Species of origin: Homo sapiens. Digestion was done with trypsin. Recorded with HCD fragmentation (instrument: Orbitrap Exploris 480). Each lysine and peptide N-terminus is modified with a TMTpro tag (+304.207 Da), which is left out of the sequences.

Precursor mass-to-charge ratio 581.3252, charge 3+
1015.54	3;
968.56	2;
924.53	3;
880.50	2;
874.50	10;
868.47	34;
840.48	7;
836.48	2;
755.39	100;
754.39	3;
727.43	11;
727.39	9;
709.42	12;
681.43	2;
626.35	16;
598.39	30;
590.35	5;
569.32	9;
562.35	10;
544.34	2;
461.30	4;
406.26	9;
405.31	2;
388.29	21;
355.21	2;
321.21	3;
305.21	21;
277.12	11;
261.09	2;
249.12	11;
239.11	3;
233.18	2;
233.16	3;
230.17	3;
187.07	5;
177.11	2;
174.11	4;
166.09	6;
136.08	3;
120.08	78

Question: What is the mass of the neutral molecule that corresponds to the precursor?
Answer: Applying (m/z − 1.00728) × 3 yields 1740.954 Da.

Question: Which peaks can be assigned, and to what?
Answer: y1 +F at 166.09, y2 +K at 598.39, y3 +E at 727.43, y4 +F at 874.50, b1 +T at 406.26, b2 +Y at 569.32, b3 +G at 626.35, b4 +E at 755.39, b5 +I at 868.47, b6 +F at 1015.54, y3-H2O at 709.42, y3-H2O²⁺ at 355.21, a4 at 727.39, a5 at 840.48, GE internal at 187.07, FE-CO internal at 249.12, FE internal at 277.12, EK-H2O internal at 544.34, EK internal at 562.35, imm F at 120.08, imm Y at 136.08, whole tag at 305.21

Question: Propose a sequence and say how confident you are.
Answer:
1. TYGEIFEKF (high)

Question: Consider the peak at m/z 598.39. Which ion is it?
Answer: The peak at m/z 598.39 belongs to y2, i.e. the last 2 residues (KF), charge 1+.

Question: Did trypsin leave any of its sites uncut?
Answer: 1, located after K8.